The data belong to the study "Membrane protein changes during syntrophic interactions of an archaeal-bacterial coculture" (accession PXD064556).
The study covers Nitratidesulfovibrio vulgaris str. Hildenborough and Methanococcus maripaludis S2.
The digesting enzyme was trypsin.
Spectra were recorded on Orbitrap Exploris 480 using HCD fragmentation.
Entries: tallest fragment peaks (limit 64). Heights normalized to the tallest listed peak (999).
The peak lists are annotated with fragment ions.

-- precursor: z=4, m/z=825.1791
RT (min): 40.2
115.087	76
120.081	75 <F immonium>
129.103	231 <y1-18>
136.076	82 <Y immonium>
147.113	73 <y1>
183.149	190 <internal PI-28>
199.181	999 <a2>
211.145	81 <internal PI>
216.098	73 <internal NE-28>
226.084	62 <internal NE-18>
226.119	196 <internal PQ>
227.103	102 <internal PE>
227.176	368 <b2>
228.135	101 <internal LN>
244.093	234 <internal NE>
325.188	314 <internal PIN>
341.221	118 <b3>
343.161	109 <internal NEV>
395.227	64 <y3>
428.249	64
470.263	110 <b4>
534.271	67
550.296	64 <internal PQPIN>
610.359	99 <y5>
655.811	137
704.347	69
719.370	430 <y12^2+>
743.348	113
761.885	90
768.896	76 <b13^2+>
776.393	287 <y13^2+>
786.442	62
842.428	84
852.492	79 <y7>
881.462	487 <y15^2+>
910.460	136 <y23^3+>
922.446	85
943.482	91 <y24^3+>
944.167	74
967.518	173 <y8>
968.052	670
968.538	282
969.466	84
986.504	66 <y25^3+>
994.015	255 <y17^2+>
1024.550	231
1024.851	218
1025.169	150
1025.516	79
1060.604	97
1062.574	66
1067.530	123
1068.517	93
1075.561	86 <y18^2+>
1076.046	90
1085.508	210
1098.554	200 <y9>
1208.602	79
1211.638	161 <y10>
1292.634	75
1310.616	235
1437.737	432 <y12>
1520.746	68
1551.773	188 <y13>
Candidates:
- LLNEVSNLHQYPQPINPELMDEISKFTK 0.50
- LINEVSNLHQYPQPINPELMDEISKFTK 0.50
I/L variants: identical fragment masses.